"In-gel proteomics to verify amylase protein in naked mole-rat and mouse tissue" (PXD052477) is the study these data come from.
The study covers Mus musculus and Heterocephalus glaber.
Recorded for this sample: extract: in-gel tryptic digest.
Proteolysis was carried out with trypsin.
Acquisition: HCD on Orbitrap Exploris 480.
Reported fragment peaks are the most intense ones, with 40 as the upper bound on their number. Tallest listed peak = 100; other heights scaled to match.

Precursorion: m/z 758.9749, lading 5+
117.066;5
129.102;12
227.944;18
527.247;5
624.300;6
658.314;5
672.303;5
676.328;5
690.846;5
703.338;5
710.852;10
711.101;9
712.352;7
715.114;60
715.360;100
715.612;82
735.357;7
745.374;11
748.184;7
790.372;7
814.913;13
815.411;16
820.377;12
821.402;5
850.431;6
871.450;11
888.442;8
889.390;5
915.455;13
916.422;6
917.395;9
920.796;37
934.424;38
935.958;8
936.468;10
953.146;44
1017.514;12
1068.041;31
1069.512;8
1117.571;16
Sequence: GSSGGKTTSGNPPDSNLVTYELHSRPEQDKFSQAAK, good, 90%
Precursor mass error: +4.9 ppm; Intensity explained: 48%; Bonds covered: 11 of 35; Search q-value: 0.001; Protein's organism: Heterocephalus glaber; Measured neutral mass: 3789.838 Da; Order taken from the database: G1-T8, S9-G10, D14-L17, H23-K36
Labelled peaks: 814.91 = y14^2; 871.45 = y15^2; 935.96 = y16^2; 1017.51 = y17^2; 1068.04 = y18^2; 712.35 = y18^3; 1117.57 = y19^2; 745.37 = y19^3; 888.44 = y23^3; 920.80 = y24^3; 953.15 = y25^3; 676.33 = b8; 820.38 = b10; 934.42 = b11; 129.10 = y1-H2O; 658.31 = b8-H2O; 916.42 = b11-H2O; 917.40 = b11-NH3; 117.07 = a2; 527.25 = internal PDSNL; 624.30 = internal PPDSNL; 815.41 = y14^2 13C; 936.47 = y16^2 13C